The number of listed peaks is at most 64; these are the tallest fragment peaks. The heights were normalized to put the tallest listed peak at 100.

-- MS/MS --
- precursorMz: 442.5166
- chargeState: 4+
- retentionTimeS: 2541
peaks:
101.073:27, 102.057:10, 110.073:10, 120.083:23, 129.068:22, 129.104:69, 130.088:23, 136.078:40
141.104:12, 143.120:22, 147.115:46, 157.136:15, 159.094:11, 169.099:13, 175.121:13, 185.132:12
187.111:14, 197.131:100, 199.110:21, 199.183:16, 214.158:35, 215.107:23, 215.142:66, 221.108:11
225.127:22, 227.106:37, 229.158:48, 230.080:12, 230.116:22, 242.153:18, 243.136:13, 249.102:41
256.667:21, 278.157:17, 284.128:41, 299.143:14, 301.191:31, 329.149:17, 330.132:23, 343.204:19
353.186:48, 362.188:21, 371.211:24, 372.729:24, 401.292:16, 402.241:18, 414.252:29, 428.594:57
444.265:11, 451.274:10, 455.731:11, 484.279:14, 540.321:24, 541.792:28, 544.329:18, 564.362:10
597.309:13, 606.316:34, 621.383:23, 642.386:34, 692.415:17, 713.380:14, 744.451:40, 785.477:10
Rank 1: EIQIPASK[Carbamidomethyl]VPAFKPGK
Probability: 35%
Alternatives: -
Peak annotations:
imm. Q: 101.073
a1: 102.057
imm. F: 120.083
y1-H2O: 129.104
y1-NH3: 130.088
y1: 147.115
y2-NH3: 187.111
a2: 215.142
b2-H2O: 225.127
b2: 243.136
y3: 301.191
a3: 343.204
b3-H2O: 353.186
y7(2+): 372.729
y12(3+): 428.594
internal PAFK: 444.265
b4: 484.279
internal PASK[Carbamidomethyl]V: 540.321
y12(2+): 642.386
y7: 744.451

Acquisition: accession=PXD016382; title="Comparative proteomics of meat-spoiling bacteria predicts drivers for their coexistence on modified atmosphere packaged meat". Sample details: material: bacterial cells; medium: meat simulation medium; time: exponential growth phase. The sample was digested using trypsin. Fragment spectra were generated by HCD and measured on Q Exactive HF-X.